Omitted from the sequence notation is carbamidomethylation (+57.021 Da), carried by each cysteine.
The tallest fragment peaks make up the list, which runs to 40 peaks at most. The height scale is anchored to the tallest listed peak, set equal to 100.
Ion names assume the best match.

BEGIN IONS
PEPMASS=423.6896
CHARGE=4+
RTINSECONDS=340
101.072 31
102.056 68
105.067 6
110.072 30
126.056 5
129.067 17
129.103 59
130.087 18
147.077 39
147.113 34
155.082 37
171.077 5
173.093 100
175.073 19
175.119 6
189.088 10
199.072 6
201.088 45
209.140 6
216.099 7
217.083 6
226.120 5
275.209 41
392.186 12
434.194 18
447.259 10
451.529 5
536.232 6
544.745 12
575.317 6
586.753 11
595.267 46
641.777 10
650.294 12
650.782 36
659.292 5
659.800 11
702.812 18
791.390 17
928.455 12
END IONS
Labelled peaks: imm Q at 101.072; imm E at 102.056; imm H at 110.072; y1-H2O+ at 129.103; y1-NH3+ at 130.087; internal SS-CO at 147.077; y1+ at 147.113; a2+ at 173.093; internal SS at 175.073; internal ES-CO at 189.088; internal ES-H2O at 199.072; b2+ at 201.088; internal SQ at 216.099; internal ES at 217.083; y2+ at 275.209; y4+ at 447.259; y9-NH3++ at 536.232; y9++ at 544.745; y5+ at 575.317; y10-NH3++ at 586.753; y10++ at 595.267; y11-H2O++ at 650.294; y11-NH3++ at 650.782; y11++ at 659.292; y12++ at 702.812; y7+ at 791.390; y8+ at 928.455
Ranking:
1. AESSQTCHSEQGDKK (99%)
Mods: only the fixed ones
Bonds covered: 11 of 14
Protein: ATP-dependent DNA helicase Q1 (RECQL, P46063)
Organism: Homo sapiens
Stretches of unproven order: A1-E2, S9-E10, G12-D13

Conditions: Sample origin: Homo sapiens. Experimental condition: material: cell line; strain: TYKNU. Protein digestion was performed with trypsin. Tandem mass spectra were obtained by HCD.